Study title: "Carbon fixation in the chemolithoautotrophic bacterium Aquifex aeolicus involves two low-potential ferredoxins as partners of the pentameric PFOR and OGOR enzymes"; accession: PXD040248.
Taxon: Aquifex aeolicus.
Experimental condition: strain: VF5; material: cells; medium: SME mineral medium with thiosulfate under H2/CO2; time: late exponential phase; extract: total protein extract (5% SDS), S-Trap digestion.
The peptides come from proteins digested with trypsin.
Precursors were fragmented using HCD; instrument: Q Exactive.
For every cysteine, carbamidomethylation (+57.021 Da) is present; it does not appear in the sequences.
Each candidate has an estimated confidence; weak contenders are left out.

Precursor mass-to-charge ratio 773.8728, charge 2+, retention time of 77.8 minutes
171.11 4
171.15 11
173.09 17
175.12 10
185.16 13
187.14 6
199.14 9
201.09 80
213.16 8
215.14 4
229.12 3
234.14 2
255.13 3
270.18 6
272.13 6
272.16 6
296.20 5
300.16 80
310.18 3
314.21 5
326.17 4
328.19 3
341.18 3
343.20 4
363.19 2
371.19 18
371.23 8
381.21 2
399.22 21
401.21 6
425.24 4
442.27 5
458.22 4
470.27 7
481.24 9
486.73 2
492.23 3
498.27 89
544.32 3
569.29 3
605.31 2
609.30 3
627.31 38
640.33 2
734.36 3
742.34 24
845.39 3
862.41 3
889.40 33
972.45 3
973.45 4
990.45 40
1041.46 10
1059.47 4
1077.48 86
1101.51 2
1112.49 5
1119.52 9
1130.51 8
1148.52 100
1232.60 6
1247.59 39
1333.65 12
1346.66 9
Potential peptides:
* AEVVASTFDEPPER, 99%
PTMs: none
Formula: C67H103N17O25
Calculated mass: 1545.7311 Da
Mass error: -0.0 ppm
Share of listed intensity explained: 81%
Cleavages seen: 11 of 13
Residues whose order the peaks leave open: A1-E2, P12-E13
Fragment matches:
| m/z | ion |
|---|---|
| 171.11 | int VA |
| 171.15 | int VV-CO |
| 173.09 | a(2) |
| 175.12 | y(1) |
| 199.14 | int VV |
| 201.09 | b(2) |
| 229.12 | int EV |
| 270.18 | int VVA |
| 272.16 | a(3) |
| 300.16 | b(3) |
| 310.18 | int EVV-H2O |
| 328.19 | int EVV |
| 371.23 | a(4) |
| 381.21 | b(4)-H2O |
| 399.22 | b(4) |
| 401.21 | y(3) |
| 481.24 | y(4)-NH3 |
| 486.73 | y(8)-H2O(2+) |
| 498.27 | y(4) |
| 609.30 | y(5)-H2O |
| 627.31 | y(5) |
| 640.33 | b(7)-H2O |
| 742.34 | y(6) |
| 889.40 | y(7) |
| 990.45 | y(8) |
| 1059.47 | y(9)-H2O |
| 1077.48 | y(9) |
| 1130.51 | y(10)-H2O |
| 1148.52 | y(10) |
| 1247.59 | y(11) |
| 1346.66 | y(12) |